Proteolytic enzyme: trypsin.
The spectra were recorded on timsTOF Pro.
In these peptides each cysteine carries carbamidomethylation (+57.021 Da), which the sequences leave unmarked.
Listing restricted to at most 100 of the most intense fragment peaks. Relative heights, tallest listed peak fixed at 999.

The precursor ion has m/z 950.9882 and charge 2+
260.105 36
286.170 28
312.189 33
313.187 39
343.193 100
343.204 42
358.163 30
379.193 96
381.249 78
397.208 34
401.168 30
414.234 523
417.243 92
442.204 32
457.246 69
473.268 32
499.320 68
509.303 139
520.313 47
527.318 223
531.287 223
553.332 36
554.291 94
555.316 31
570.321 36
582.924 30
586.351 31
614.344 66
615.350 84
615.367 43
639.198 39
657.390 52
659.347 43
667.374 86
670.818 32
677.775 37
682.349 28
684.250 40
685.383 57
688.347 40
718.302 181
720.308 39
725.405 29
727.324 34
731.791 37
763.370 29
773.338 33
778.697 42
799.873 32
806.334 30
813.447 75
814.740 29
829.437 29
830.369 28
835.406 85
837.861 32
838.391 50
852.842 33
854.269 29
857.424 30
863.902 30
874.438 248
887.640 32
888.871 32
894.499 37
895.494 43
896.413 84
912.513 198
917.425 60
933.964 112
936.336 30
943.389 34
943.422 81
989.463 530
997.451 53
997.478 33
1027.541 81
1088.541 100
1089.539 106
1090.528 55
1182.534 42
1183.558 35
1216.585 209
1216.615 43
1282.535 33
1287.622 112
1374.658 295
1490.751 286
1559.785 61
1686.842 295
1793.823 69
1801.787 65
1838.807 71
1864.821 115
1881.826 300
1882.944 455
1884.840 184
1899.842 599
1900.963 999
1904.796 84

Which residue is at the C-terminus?
R, arginine.

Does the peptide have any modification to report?
Modifications to report: none.

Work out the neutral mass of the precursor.
Using (m/z − 1.00728) × 2, the mass is 1899.962 Da.

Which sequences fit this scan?
TLQAISAQVDQSQNELR [99%]

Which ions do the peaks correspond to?
313.187 = int. LQA, 343.193 = b3, 397.208 = b4-NH3, 414.234 = b4, 417.243 = y3, 499.320 = a5, 509.303 = b5-H2O, 527.318 = b5, 531.287 = y4, 586.351 = a6, 614.344 = b6, 657.390 = a7, 659.347 = y5, 667.374 = b7-H2O, 685.383 = b7, 813.447 = b8, 835.406 = y15-NH3²⁺, 857.424 = y7-NH3, 874.438 = y7, 894.499 = b9-H2O, 895.494 = b9-NH3, 912.513 = b9, 989.463 = y8, 1027.541 = b10, 1088.541 = y9, 1089.539 = y9 13C, 1216.585 = y10, 1287.622 = y11, 1374.658 = y12, 1686.842 = y15, 1900.963 = prec

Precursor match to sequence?
The theoretical m/z is 950.9898, which gives an error of -1.7 ppm.

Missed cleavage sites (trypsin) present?
No, none.